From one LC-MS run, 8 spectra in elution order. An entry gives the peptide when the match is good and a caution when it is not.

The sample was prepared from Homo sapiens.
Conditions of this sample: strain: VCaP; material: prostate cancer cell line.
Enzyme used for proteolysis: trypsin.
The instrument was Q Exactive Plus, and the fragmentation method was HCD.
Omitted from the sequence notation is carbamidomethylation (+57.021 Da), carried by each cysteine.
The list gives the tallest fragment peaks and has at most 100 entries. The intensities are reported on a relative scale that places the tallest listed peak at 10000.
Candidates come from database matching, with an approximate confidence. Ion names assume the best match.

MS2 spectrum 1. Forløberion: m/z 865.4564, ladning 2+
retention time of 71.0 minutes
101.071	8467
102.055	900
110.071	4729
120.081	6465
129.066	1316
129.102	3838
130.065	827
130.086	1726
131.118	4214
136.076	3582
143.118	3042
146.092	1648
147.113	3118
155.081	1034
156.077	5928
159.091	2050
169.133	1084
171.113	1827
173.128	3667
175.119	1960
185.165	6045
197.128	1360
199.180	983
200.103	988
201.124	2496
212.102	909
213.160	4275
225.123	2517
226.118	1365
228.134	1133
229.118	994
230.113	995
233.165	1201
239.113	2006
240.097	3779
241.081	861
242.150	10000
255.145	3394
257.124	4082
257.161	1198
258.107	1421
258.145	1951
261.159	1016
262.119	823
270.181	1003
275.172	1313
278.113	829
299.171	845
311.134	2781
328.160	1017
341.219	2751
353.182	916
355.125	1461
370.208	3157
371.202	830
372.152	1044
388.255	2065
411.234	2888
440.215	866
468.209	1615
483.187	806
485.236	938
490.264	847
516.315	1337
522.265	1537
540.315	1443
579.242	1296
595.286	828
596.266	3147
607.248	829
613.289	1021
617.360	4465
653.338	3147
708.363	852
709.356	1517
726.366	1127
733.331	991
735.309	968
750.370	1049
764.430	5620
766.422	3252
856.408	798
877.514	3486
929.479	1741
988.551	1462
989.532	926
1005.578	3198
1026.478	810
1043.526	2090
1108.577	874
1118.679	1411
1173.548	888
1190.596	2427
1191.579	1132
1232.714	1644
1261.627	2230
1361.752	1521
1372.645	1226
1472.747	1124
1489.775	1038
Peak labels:
- 101.071: imm. Q
- 110.071: imm. H
- 120.081: imm. F
- 136.076: imm. Y
- 156.077: y1
- 185.165: a2
- 213.160: b2
- 255.145: y2
- 328.160: int QQA
- 341.219: b3
- 370.208: int LQQ
- 411.234: y4
- 522.265: y9 2+
- 540.315: b5
- 653.338: y6
- 766.422: y7
- 929.479: y8
- 1043.526: y9
- 1190.596: y10
- 1261.627: y11
- 1372.645: y12-NH3
Candidate sequences:
1. VLQQAFNYLNQGVVH (99%)
PTMs: none
Calculated mass: 1728.8948 Da
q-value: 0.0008
Protein: Importin-8 (IPO8, O15397)

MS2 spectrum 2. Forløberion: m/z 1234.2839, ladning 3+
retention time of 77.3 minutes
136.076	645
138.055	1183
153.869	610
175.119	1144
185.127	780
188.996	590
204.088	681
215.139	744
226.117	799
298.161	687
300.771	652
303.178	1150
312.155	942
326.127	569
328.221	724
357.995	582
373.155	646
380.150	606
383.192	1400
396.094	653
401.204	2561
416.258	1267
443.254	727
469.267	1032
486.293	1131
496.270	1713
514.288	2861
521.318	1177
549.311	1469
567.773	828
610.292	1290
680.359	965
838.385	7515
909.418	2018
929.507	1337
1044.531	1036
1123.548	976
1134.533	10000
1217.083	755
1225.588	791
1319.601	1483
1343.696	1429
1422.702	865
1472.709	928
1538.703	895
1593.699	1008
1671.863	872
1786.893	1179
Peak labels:
- 136.076: imm. Y
- 175.119: y1
- 185.127: b2
- 215.139: int TL
- 226.117: int QP
- 303.178: y2
- 328.221: int TLI
- 373.155: int PMGS
- 383.192: b4-H2O
- 401.204: b4
- 486.293: a5
- 496.270: b5-H2O
- 514.288: b5
- 567.773: y10 2+
- 610.292: y5
- 838.385: y7
- 909.418: y8
- 1044.531: b21-NH3 2+
- 1134.533: y10
- 1319.601: y12
- 1422.702: b28-NH3 2+
- 1472.709: y28 2+
Candidate sequences:
1. ALDTLIQSGPALSHLVSQTTAQM(+15.99)GQPQAPMGSYQR as its M+2 isotope (85%)
PTMs: oxidation on M23
Calculated mass: 3697.8192 Da
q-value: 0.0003
Protein: Nuclear receptor coactivator 5 (NCOA5, Q9HCD5)

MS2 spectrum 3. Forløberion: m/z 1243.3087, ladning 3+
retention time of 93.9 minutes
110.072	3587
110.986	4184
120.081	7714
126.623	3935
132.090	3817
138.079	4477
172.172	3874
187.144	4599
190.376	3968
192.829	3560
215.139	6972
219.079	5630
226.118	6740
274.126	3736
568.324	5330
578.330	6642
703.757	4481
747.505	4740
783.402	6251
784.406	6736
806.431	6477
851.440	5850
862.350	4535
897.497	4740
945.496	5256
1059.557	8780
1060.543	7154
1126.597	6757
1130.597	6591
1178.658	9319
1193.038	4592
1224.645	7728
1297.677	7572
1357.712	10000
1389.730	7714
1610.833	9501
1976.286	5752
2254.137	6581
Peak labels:
- 110.072: imm. H
- 120.081: imm. F
- 219.079: b2
- 568.324: y6
- 783.402: y8
- 784.406: y8 M+1
- 1059.557: y10
- 1126.597: y23 2+
- 1130.597: y11
- 1357.712: y13
- 1610.833: y16
Candidate sequences:
1. SMLSNFAQAPQLSVPGGLLGM(+15.99)PGVNIAYLNTGIGGHK as its M+2 isotope (25%)
2. SMLSN(+0.98)FAQAPQLSVPGGLLGM(+15.99)PGVNIAYLNTGIGGHK as its M+1 isotope (20%)
3. SMLSNFAQAPQ(+0.98)LSVPGGLLGM(+15.99)PGVNIAYLNTGIGGHK as its M+1 isotope (5%)
4. SMLSNFAQ(+0.98)APQLSVPGGLLGM(+15.99)PGVNIAYLNTGIGGHK as its M+1 isotope (5%)

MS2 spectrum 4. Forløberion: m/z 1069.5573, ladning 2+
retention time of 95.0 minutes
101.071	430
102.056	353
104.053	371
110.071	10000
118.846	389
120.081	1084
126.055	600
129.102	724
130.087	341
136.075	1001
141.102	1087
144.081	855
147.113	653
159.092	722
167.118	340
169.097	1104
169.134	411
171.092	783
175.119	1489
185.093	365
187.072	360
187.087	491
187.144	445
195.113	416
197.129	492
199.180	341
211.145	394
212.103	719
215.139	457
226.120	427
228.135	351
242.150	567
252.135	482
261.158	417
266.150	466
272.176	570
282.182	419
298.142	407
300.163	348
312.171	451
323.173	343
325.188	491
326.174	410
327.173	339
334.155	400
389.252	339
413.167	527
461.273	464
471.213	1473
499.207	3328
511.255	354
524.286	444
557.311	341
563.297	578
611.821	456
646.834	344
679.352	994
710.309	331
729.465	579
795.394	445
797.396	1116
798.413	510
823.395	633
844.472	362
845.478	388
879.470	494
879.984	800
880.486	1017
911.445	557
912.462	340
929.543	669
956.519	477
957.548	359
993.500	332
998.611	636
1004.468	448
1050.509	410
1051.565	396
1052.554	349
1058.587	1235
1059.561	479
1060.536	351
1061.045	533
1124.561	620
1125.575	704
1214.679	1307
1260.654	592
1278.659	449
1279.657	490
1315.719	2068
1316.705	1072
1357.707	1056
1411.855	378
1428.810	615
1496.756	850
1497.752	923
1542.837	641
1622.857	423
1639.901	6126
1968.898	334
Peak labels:
- 102.056: imm. E
- 110.071: imm. H
- 120.081: imm. F
- 159.092: imm. W
- 175.119: y1
- 187.087: a1
- 187.144: int IT-CO
- 197.129: int IT-H2O
- 212.103: int PN
- 215.139: int IT
- 228.135: int NI
- 325.188: int PNI
- 334.155: a2
- 389.252: y3
- 471.213: a3
- 499.207: b3
- 710.309: b5
- 729.465: y6
- 795.394: a6
- 823.395: b6
- 879.984: y16-H2O 2+
- 880.486: y16-NH3 2+
- 929.543: y8
- 1058.587: y9
- 1060.536: p-H2O 2+
- 1061.045: p-NH3 2+
- 1214.679: y11
- 1315.719: y12
- 1428.810: y13
- 1542.837: y14
- 1622.857: y15-NH3
- 1639.901: y15
Candidate sequences:
1. (+27.99)-WFHPNITGVEAENLLLTR (65%)

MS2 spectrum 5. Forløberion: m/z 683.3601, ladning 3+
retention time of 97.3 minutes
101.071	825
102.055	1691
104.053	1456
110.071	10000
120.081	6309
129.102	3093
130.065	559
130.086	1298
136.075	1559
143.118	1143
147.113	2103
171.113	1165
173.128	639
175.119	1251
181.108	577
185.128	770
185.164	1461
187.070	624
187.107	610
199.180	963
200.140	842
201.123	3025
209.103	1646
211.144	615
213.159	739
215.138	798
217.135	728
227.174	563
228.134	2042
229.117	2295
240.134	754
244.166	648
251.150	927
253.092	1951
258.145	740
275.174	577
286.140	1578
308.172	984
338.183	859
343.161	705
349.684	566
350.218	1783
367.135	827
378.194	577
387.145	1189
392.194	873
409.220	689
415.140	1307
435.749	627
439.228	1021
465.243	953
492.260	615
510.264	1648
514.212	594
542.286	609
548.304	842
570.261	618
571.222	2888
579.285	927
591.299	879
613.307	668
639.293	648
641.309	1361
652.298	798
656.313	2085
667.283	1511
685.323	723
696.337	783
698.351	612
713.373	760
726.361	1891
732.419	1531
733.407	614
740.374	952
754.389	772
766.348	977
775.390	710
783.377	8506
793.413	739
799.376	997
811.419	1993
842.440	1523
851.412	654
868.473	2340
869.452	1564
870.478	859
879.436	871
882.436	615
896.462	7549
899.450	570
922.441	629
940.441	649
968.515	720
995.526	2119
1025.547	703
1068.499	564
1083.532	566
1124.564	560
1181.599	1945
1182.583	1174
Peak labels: nothing assigned
Candidate sequences: no peptide assigned

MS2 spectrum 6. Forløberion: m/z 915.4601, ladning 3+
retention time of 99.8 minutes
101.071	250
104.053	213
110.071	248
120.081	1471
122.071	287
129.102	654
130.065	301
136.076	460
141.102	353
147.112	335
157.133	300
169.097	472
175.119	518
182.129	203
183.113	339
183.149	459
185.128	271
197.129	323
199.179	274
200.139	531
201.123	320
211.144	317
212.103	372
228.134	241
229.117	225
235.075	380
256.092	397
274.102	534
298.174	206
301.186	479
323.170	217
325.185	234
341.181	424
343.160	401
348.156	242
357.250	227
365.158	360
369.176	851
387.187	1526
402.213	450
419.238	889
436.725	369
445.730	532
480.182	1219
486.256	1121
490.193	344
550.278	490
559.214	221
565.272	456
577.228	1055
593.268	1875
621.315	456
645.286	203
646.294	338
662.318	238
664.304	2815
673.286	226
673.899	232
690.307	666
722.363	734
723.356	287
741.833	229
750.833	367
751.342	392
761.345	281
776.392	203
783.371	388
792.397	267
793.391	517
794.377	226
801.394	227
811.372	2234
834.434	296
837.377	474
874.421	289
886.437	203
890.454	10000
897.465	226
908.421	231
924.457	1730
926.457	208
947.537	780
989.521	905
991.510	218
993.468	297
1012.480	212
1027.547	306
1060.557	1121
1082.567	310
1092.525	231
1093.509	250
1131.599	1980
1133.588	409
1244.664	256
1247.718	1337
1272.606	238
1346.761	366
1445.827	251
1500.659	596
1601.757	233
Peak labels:
- 101.071: imm. Q
- 104.053: imm. M
- 110.071: imm. H
- 120.081: imm. F
- 175.119: y1
- 341.181: int PATA
- 343.160: int LND
- 402.213: y3-NH3
- 419.238: y3
- 436.725: y8-H2O 2+
- 445.730: y8 2+
- 486.256: y9-H2O 2+
- 550.278: y4
- 621.315: y5
- 722.363: y6
- 741.833: b13-H2O 2+
- 750.833: b13 2+
- 793.391: y7
- 890.454: y8
- 989.521: y9
- 1060.557: y10
- 1131.599: y11
- 1244.664: y12
- 1500.659: b13
Candidate sequences:
1. (+27.99)-HSQDLAFLSMLNDIAAVPATAMPFR (85%)
PTMs: formylation on the N-terminus
Calculated mass: 2743.3462 Da
Protein: Fatty acid synthase (FASN, P49327)

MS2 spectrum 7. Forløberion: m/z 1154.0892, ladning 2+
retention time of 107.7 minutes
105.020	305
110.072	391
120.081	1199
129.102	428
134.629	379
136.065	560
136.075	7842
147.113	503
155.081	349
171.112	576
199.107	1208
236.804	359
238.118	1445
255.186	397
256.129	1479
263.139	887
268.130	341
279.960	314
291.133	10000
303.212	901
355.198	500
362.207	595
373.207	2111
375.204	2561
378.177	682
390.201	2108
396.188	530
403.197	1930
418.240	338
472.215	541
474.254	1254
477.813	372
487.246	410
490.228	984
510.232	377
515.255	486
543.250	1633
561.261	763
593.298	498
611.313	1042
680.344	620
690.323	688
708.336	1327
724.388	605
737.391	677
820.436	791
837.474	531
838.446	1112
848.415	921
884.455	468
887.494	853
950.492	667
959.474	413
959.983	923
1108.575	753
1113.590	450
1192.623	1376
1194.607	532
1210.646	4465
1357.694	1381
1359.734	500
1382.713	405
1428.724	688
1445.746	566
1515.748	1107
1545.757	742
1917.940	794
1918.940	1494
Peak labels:
- 110.072: imm. H
- 120.081: imm. F
- 129.102: y1-H2O
- 136.075: imm. Y
- 147.113: y1
- 171.112: int PT-CO
- 199.107: int PT
- 238.118: int PTG-H2O
- 256.129: int PTG
- 263.139: a2
- 291.133: b2
- 355.198: y3-H2O
- 362.207: a3
- 373.207: y3
- 390.201: b3
- 403.197: int PTGF
- 474.254: y4
- 487.246: b4
- 490.228: int PTGFS
- 561.261: int PTGFSA
- 593.298: y5-H2O
- 611.313: y5
- 724.388: y6
- 737.391: int PFELLH
- 837.474: y7
- 950.492: y17-H2O 2+
- 959.474: y17 2+
- 959.983: y17 2+ M+1
- 1113.590: y9
- 1192.623: y10-H2O
- 1210.646: y10
- 1357.694: y11
Candidate sequences:
1. (+27.99)-VYVPTGFSAFPFELLHTPEK (85%)
PTMs: formylation on the N-terminus
Calculated mass: 2306.1623 Da
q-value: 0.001
Protein: Epoxide hydrolase 1 (EPHX1, P07099)

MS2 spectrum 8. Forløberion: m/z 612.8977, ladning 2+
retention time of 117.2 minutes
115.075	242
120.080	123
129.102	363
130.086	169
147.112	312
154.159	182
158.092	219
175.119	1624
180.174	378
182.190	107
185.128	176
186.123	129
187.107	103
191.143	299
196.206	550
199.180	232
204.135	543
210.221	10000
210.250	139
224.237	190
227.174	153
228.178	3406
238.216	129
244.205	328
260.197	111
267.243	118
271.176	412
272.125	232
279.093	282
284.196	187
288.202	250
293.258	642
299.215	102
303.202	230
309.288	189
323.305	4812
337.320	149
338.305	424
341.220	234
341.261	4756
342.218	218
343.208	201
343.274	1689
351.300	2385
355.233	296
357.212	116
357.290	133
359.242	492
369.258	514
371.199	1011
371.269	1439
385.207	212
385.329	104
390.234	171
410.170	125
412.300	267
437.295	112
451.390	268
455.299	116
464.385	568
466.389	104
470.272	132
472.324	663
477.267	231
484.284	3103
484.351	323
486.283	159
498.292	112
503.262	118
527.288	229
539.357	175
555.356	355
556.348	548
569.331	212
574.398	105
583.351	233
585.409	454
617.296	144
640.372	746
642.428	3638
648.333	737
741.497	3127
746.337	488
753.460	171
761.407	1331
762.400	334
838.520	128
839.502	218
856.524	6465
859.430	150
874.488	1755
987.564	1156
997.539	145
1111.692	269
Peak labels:
- 158.092: y1-NH3
- 175.119: y1
- 185.128: b2
- 271.176: y2-NH3
- 288.202: y2
- 342.218: y3-NH3
- 355.233: b4
- 359.242: y3
- 455.299: y4-NH3
- 472.324: y4
- 585.409: y5
- 640.372: b6
- 753.460: b7
Candidate sequences:
1. ALLGERLLALR (90%)
PTMs: none
Calculated mass: 1223.7714 Da
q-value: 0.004
Protein: Serum paraoxonase/arylesterase 2 (PON2, Q15165)